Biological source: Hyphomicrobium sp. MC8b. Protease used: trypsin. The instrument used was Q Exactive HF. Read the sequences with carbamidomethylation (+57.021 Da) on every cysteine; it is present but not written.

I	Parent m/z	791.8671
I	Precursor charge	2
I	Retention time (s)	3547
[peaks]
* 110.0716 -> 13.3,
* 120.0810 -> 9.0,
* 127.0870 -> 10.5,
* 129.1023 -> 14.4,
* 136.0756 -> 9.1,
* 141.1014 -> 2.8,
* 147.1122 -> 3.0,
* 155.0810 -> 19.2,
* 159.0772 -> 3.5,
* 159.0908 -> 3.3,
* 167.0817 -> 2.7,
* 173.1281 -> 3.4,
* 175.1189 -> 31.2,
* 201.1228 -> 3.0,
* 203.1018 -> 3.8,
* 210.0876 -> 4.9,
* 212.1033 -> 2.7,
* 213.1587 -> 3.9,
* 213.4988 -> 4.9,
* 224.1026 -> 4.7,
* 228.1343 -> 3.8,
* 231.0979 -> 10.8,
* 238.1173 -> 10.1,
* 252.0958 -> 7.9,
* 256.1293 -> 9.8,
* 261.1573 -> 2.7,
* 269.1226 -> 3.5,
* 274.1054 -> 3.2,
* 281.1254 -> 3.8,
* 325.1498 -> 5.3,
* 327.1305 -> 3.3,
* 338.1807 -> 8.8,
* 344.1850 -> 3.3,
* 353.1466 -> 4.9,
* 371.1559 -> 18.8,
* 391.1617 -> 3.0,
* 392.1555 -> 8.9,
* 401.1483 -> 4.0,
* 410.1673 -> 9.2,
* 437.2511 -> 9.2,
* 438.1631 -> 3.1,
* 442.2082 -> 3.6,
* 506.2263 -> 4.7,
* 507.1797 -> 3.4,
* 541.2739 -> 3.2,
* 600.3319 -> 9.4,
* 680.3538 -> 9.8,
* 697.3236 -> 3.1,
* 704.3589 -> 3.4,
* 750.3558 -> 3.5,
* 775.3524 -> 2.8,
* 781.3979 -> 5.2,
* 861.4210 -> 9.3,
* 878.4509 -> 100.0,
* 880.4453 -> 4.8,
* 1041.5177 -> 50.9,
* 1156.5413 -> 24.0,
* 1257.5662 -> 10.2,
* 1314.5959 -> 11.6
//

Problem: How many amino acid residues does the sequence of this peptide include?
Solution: The peptide has 14 residues.

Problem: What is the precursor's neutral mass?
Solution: From (m/z − 1.00728) × 2 we get 1581.720 Da.

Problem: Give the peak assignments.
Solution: 175.12 [y1], 338.18 [y2], 437.25 [y3], 680.35 [y5], 781.40 [y6], 878.45 [y7], 1041.52 [y8], 1156.54 [y9], 1257.57 [y10], 1314.60 [y11], 269.12 [b3], 861.42 [y7-NH3], 697.32 [y12-H2O 2+], 252.10 [b3-NH3], 410.17 [b5-NH3], 127.09 [int GP-CO], 155.08 [int GP], 159.08 [int GT], 212.10 [int GPG], 238.12 [int PGT-H2O], 256.13 [int PGT], 274.11 [int GTD], 371.16 [int PGTD], 442.21 [int PTGW], 541.27 [int PTGWV], 136.08 [imm Y], 159.09 [imm W]

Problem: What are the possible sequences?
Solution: NGPGTDYPTGWVYR
Match confidence: high

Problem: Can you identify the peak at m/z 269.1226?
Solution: m/z 269.1226 = b3; the first 3 residues (NGP), charge 1+.

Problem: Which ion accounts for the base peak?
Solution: m/z 878.4509 is due to y7, that is, the last 7 residues (PTGWVYR), charge 1+.

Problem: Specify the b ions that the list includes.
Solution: b3.